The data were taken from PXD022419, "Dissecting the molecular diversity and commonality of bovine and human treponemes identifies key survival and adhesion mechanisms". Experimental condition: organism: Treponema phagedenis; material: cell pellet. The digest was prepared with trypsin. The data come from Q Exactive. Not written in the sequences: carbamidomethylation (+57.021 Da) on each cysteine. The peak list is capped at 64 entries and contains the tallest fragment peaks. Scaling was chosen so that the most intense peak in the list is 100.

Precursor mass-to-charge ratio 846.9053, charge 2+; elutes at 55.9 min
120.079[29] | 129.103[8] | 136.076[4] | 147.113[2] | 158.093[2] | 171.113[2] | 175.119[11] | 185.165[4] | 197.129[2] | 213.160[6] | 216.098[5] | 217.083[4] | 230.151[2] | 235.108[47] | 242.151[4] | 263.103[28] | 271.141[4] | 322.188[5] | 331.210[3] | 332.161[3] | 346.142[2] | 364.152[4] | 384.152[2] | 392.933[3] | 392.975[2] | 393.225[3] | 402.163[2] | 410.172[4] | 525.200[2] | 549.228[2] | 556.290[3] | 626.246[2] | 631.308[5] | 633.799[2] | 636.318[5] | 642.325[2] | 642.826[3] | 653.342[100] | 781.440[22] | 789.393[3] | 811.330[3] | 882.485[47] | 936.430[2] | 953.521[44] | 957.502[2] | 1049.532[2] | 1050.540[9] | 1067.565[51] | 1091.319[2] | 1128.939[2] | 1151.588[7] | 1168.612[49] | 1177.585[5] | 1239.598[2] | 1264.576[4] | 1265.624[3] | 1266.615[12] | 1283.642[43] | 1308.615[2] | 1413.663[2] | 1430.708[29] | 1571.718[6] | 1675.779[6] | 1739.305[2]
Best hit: DFFDTNATKPYAFR
Est. probability: 99%
Competing matches: -
Mods: none
Formula: C79H109N19O23
Calculated mass: 1691.7944 Da
Intensity explained: 86%
Backbone bonds with an ion: 13 of 13
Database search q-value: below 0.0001
Measured neutral mass: 1691.796 Da
Explained peaks:
175.119 y1
322.188 y2
393.225 y3
556.290 y4
653.342 y5
781.440 y6
882.485 y7
953.521 y8
1067.565 y9
1168.612 y10
1283.642 y11
642.325 y11 2+
1430.708 y12
789.393 y13 2+
263.103 b2
410.172 b3
525.200 b4
626.246 b5
811.330 b7
158.093 y1-NH3
636.318 y5-NH3
1050.540 y9-NH3
1151.588 y10-NH3
1265.624 y11-H2O
1266.615 y11-NH3
235.108 a2
216.098 internal-TN
217.083 internal-DT
230.151 internal-TK
332.161 internal-PYA
346.142 internal-FDT-H2O
364.152 internal-FDT
402.163 internal-DTNA
120.079 Imm-F
136.076 Imm-Y